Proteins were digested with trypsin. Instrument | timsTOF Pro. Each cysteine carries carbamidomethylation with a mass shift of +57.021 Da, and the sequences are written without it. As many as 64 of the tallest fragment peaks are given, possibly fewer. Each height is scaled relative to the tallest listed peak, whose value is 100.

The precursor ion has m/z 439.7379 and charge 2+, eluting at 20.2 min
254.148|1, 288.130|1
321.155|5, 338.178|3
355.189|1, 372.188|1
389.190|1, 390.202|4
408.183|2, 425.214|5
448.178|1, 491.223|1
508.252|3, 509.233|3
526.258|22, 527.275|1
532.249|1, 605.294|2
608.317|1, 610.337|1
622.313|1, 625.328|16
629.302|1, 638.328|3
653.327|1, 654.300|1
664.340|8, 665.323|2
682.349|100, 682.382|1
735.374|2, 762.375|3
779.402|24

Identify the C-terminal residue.
R (arginine).

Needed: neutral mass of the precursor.
The calculation (m/z − 1.00728) × 2 returns 877.461 Da.

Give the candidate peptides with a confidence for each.
VPGVTSYR
Estimated confidence: very strong, 99%
Competing matches: none close

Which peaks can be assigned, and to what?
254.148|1 [b3], 288.130|1 [n/a]
321.155|5 [y2-NH3], 338.178|3 [y2]
355.189|1 [n/a], 372.188|1 [n/a]
389.190|1 [n/a], 390.202|4 [y7^2+]
408.183|2 [y3-NH3], 425.214|5 [y3]
448.178|1 [n/a], 491.223|1 [n/a]
508.252|3 [y4-H2O], 509.233|3 [y4-NH3]
526.258|22 [y4], 527.275|1 [n/a]
532.249|1 [n/a], 605.294|2 [int PGVTSY]
608.317|1 [n/a], 610.337|1 [n/a]
622.313|1 [n/a], 625.328|16 [y5]
629.302|1 [n/a], 638.328|3 [n/a]
653.327|1 [n/a], 654.300|1 [n/a]
664.340|8 [y6-H2O], 665.323|2 [y6-NH3]
682.349|100 [y6], 682.382|1 [n/a]
735.374|2 [n/a], 762.375|3 [y7-NH3]
779.402|24 [y7]

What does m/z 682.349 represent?
m/z 682.349 is labelled y6, which refers to the last 6 residues (GVTSYR), charge 1+.